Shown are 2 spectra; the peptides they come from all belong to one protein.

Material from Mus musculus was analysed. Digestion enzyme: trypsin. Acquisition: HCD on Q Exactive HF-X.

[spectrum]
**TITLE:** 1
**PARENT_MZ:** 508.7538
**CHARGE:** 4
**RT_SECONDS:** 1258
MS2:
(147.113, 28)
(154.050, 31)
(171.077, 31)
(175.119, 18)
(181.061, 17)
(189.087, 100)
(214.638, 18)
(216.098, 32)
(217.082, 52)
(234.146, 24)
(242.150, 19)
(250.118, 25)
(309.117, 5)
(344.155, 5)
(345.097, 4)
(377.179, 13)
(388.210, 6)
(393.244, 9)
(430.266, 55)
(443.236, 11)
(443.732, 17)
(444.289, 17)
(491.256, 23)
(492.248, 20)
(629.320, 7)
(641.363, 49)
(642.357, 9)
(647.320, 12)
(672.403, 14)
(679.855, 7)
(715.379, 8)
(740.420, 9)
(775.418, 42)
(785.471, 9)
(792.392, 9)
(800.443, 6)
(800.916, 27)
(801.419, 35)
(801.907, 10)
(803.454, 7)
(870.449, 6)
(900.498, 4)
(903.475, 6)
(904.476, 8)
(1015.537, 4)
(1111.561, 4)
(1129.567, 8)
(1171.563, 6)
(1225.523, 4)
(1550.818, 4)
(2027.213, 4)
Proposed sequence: SESQGNATKNDDLNKPVSK
Confidence: very strong
Explained peaks: 189.087 -> a2 | 430.266 -> y4 | 217.082 -> b2 | 801.419 -> y15++ isotope | 147.113 -> y1 | 800.916 -> y15++ | 234.146 -> y2 | 672.403 -> y6 | 393.244 -> y7++ | 792.392 -> y15-NH3++ | 715.379 -> y13++ | 1129.567 -> y10 | 679.855 -> y12++ | 344.155 -> GNAT internal | 1015.537 -> y9 | 900.498 -> y8 | 1111.561 -> y10-H2O

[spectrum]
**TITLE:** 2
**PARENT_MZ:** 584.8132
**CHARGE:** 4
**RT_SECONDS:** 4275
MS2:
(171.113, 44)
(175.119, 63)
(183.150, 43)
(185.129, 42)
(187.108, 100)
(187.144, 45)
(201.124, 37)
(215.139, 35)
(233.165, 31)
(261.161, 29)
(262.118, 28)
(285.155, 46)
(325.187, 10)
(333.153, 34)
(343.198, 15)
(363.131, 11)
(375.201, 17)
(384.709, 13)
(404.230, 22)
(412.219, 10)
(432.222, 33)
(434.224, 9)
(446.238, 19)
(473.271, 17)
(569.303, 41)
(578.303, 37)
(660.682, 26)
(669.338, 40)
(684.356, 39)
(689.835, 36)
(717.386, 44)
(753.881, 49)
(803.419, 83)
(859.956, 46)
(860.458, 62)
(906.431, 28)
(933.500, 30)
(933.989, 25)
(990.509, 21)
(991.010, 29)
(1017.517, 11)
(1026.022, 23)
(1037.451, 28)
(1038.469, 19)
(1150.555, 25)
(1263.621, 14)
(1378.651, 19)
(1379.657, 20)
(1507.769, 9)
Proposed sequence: SVVANFIVKDLLMNDRSTGEK
Confidence: very strong
Explained peaks: 187.108 -> b2 | 803.419 -> y14++ | 860.458 -> y15++ isotope | 753.881 -> y13++ | 859.956 -> y15++ | 285.155 -> VAN internal | 717.386 -> y19+++ | 171.113 -> VA internal | 684.356 -> y18+++ | 689.835 -> y12++ | 333.153 -> ANF internal | 432.222 -> VANF internal | 233.165 -> FI-CO internal | 933.500 -> y16++ | 261.161 -> FI internal | 991.010 -> y17++ isotope | 262.118 -> NF internal | 1037.451 -> y9 | 906.431 -> y8 | 660.682 -> y17+++ | 1150.555 -> y10 | 1026.022 -> y18++ | 990.509 -> y17++ | 1379.657 -> y12 isotope | 1378.651 -> y12 | 446.238 -> ANFI internal | 375.201 -> NFI internal | 343.198 -> VKD internal | 1263.621 -> y11 | 1017.517 -> y18-NH3++ | 434.224 -> y4

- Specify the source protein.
  Sister chromatid cohesion protein PDS5 homolog A (Pds5a, Q6A026).

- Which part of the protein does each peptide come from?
  SVVANFIVKDLLMNDRSTGEK (796-816), SESQGNATKNDDLNKPVSK (1274-1292).

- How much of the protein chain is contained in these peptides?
  The coverage comes to 40 of 1332 residues, or 3%.